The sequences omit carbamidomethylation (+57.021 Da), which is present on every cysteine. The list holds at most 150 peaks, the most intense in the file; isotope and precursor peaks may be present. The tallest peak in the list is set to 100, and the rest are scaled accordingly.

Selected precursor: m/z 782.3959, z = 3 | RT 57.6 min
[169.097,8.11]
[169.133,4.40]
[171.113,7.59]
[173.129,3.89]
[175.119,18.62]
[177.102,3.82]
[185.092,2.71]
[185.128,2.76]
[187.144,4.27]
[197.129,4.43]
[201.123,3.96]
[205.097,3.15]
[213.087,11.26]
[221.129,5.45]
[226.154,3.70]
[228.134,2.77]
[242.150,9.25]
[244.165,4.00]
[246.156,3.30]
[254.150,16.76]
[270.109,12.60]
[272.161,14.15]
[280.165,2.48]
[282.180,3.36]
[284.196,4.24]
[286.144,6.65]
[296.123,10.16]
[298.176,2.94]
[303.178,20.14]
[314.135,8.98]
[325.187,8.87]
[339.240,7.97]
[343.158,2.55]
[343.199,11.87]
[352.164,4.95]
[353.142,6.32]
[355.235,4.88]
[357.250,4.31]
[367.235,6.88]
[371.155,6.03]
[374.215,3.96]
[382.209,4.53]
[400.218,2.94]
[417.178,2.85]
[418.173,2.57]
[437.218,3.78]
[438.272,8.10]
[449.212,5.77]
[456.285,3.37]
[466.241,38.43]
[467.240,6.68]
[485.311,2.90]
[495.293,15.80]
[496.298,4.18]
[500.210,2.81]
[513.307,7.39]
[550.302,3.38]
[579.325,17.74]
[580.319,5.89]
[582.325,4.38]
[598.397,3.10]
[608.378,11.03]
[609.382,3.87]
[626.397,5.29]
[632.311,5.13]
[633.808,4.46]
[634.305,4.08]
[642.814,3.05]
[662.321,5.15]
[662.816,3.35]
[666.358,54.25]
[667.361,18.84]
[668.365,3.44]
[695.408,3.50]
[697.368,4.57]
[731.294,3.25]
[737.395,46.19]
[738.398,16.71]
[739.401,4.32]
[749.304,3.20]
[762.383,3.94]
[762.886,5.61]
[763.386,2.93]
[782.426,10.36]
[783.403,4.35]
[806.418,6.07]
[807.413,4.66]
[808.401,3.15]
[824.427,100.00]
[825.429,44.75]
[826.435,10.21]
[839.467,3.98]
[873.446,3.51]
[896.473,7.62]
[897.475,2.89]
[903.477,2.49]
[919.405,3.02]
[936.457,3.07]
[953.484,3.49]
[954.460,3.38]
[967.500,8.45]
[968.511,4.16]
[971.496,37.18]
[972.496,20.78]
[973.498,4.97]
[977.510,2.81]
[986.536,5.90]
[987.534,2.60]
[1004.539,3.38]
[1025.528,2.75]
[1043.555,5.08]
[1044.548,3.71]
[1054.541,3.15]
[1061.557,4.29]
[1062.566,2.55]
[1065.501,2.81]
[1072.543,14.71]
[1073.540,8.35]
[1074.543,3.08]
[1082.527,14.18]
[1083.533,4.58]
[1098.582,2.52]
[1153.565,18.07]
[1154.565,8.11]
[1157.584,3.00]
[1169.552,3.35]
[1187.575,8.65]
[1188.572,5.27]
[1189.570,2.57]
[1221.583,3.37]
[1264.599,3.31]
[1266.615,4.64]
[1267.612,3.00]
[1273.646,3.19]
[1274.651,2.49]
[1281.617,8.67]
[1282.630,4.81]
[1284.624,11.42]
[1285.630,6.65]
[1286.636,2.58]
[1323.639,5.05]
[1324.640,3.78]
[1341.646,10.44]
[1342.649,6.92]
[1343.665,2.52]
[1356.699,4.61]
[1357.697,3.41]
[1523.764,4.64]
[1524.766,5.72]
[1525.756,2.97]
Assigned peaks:
  824.427 y8+
  666.358 y6+
  737.395 y7+
  466.241 y4+
  971.496 y9+
  972.496 y9+ iso1
  303.178 y3+
  667.361 y6+ iso1
  175.119 y1+
  579.325 y5+
  254.150 b3-H2O+
  738.398 y7+ iso1
  495.293 b6-H2O+
  1072.543 y10+
  272.161 b3+
  270.109 int GPD
  343.199 int GTIA
  1284.624 y12+
  213.087 int PD
  608.378 b7-H2O+
  1341.646 y13+
  296.123 int PDT-H2O
  242.150 int IAG
  314.135 int PDT
  1187.575 y11+
  1073.540 y10+ iso1
  438.272 b5-H2O+
  171.113 b2+
  513.307 b6+
  1342.649 y13+ iso1
  367.235 b4-H2O+
  1285.630 y12+ iso1
  806.418 y8-H2O+
  371.155 int GPDT
  986.536 b11-H2O+
  449.212 y4-NH3+
  1188.572 y11+ iso1
  662.321 y13-H2O++
  1043.555 b12-H2O+
  1323.639 y13-H2O+
  973.498 y9+ iso2
  355.235 int IAGL
  1266.615 y12-H2O+
  633.808 y12-H2O++
  739.401 y7+ iso2
  1061.557 b12+
  496.298 b6-H2O+ iso1
  634.305 y12-H2O++ iso1
  244.165 a3+
  839.467 b10-H2O+
  201.123 int LS
  173.129 int LS-CO
  609.382 b7-H2O+ iso1
  177.102 int GF-CO
  1324.640 y13-H2O+ iso1
  695.408 b8-H2O+
  953.484 y9-H2O+
  668.365 y6+ iso2
  1004.539 b11+
  456.285 b5+
  1169.552 y11-H2O+
  246.156 y2+
  1273.646 b14+
  1054.541 y10-H2O+
  205.097 int GF
  1074.543 y10+ iso2
  936.457 y19-H2O++
  642.814 y12++
  1267.612 y12-H2O+ iso1
  485.311 a6+
  417.178 int FGPD
  185.128 int IA
  185.092 int PD-CO
  987.534 b11-H2O+ iso1
  1286.636 y12+ iso2
  1189.570 y11+ iso2
  1062.566 b12+ iso1
  1274.651 b14+ iso1
Interpretation: IGTIAGLSSGFGPDTFSASLYGAR
Est. probability: 99%
Other possibilities: nothing close
PTMs: none
Molecular formula: C105H161N27O34
Theoretical neutral mass: 2344.1699 Da
Mass error: -1.7 ppm
Backbone bonds with an ion: 17 of 23
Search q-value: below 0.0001
From protein: Leu/Ile/Val/Thr-binding protein putative signal peptide (FRAAL1482, Q0RQN5)
Residues: 56-79
Order taken from the database: I1-G2, I4-A5, L7-F11
Apparently also in the isolation window: GLIQADAAQFLFDR (2+, m/z 782.91): b3+ 284.196, y3+ 437.218, y4+ 550.302, y5+ 697.368, y6+ 825.429, y8+ 967.500, y9+ 1082.527, y10+ 1153.565, y11+ 1281.617

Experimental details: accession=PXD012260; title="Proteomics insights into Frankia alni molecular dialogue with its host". Material from Frankia alni ACN14a was analysed. Protein digestion was performed with trypsin. Measured on Q Exactive.